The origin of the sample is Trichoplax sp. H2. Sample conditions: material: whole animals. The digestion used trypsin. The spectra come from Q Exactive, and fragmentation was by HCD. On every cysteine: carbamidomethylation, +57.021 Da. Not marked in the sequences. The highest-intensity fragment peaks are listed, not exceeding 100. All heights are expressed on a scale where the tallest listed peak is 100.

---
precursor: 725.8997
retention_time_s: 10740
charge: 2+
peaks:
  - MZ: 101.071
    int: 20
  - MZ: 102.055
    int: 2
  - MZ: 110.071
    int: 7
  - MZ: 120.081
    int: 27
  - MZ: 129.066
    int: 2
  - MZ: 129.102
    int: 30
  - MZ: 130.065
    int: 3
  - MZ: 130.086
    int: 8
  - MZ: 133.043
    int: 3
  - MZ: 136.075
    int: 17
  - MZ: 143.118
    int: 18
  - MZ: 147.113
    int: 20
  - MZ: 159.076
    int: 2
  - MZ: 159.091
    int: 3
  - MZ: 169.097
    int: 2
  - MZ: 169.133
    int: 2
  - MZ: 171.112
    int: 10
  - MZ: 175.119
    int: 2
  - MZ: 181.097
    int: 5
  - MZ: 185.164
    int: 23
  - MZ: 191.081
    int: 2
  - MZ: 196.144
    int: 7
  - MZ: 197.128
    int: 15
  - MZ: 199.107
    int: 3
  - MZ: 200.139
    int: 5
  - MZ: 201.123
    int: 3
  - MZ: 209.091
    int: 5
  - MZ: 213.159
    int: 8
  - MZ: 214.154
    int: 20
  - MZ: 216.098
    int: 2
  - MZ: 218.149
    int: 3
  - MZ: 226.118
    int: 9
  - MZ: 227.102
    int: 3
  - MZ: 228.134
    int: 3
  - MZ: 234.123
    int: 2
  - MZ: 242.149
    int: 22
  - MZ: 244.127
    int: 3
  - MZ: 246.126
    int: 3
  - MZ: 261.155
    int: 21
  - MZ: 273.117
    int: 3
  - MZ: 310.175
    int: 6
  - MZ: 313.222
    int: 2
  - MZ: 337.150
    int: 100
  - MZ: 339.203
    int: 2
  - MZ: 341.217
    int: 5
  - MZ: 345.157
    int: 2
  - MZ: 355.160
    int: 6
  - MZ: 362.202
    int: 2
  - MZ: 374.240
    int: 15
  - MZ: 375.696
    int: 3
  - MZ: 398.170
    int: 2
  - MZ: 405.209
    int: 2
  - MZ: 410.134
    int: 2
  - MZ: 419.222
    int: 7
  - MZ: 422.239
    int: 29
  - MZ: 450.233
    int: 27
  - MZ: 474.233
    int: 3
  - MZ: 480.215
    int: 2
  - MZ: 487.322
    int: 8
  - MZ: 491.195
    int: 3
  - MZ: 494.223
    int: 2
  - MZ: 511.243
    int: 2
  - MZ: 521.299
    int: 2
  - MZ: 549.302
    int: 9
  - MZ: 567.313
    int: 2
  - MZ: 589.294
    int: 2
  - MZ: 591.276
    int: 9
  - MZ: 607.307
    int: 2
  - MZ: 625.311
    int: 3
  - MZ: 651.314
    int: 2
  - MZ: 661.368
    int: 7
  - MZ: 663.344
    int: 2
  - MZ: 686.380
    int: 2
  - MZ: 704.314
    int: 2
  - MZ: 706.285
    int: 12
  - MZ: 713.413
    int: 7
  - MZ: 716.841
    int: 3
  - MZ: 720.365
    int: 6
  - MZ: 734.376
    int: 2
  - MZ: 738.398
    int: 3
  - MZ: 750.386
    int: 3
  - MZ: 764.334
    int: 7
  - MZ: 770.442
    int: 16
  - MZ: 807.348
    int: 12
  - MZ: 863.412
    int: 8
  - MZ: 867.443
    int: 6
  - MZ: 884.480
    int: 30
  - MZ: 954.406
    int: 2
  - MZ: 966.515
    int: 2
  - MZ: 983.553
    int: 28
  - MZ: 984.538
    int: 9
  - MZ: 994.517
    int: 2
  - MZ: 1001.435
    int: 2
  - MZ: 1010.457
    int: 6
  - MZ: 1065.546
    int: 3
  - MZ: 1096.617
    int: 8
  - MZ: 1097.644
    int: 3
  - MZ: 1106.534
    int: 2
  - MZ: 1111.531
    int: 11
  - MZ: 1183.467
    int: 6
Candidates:
* EPQIVNGPEILNK: secure, 99%
Theoretical neutral mass: 1449.7827 Da
Precursor error: +1.4 ppm
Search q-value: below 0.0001
Precursor neutral mass: 1449.785 Da
Labelled peaks:
  337.150 b3-H2O
  884.480 y8
  129.102 y1-H2O
  983.553 y9
  450.233 b4-H2O
  185.164 IV-CO internal
  242.149 QI internal
  261.155 y2
  214.154 QI-CO internal
  147.113 y1
  101.071 imm. Q
  770.442 y7
  374.240 y3
  549.302 b5-H2O
  226.118 PQ internal
  487.322 y4
  130.086 y1-NH3
  213.159 IV internal
  661.368 y12²⁺
  713.413 y6
  355.160 b3
  720.365 b7-H2O
  209.091 b2-H2O
  200.139 LN-CO internal
  341.217 QIV internal
  199.107 a2
  244.127 y2-NH3
  228.134 LN internal
  227.102 b2
  102.055 a1
  966.515 y9-NH3
  663.344 b6-H2O
  567.313 b5
  339.203 PQI internal